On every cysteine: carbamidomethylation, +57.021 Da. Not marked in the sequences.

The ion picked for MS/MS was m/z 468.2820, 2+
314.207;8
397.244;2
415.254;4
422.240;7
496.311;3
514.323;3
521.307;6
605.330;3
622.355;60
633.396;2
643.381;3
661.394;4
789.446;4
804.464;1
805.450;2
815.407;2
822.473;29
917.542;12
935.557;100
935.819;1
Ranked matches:
#1 LK(+72.02)TVFQK (moderate, 75%)
Observed mass: 934.549 Da
Peak annotations: 422.240: y(3), 521.307: y(4), 622.355: y(5), 822.473: y(6), 314.207: b(2), 415.254: b(3), 514.323: b(4), 661.394: b(5), 789.446: b(6), 605.330: y(5)-NH3, 804.464: y(6)-H2O, 805.450: y(6)-NH3, 397.244: b(3)-H2O, 496.311: b(4)-H2O, 643.381: b(5)-H2O, 633.396: a(5), 935.557: prec

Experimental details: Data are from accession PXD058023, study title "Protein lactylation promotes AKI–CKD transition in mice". Taxon: Mus musculus. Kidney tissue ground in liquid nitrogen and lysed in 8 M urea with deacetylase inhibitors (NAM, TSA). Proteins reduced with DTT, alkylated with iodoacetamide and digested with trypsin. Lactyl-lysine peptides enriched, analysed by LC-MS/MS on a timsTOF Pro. The digest was prepared with trypsin. Acquisition instrument: timsTOF Pro. Charge deconvolution was applied to those fragments whose charge was readable.